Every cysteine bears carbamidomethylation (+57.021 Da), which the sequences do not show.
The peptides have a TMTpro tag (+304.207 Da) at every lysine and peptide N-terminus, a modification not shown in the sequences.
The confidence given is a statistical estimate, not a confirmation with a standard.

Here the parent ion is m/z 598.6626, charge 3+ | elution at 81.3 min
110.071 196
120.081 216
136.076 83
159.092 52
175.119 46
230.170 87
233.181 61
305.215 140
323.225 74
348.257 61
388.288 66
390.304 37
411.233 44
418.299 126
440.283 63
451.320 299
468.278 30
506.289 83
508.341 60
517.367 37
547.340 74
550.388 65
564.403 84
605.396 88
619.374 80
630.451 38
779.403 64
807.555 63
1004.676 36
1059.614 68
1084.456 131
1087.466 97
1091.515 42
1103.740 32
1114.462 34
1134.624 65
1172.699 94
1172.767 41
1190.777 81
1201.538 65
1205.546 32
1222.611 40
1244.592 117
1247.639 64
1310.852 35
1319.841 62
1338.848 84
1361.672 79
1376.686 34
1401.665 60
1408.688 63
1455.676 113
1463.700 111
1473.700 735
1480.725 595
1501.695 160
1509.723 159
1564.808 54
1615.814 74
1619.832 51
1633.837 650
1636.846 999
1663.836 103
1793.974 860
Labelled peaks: 159.092 Imm-W, 305.215 whole tag, 390.304 a1, 418.299 b1, 451.320 y1, 547.340 b2, 550.388 y2, 1244.592 b7, 1247.639 y7, 1376.686 y8, 1793.974 parent
Sequences that fit:
- LELWCTDVK with a sodium ion in place of a proton (+21.982 Da); the site is not settled (0.30)
Measured neutral mass: 1792.966 Da

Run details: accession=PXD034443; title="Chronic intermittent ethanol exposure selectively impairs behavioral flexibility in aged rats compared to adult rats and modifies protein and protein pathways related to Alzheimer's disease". Organism: Rattus norvegicus. Experimental condition: material: hippocampus; time: aged (70 weeks old at start); tmt mix: ethanol gavage and water gavage rats; fraction: 9. Digestion enzyme: trypsin. Note that the instrument was Q Exactive HF.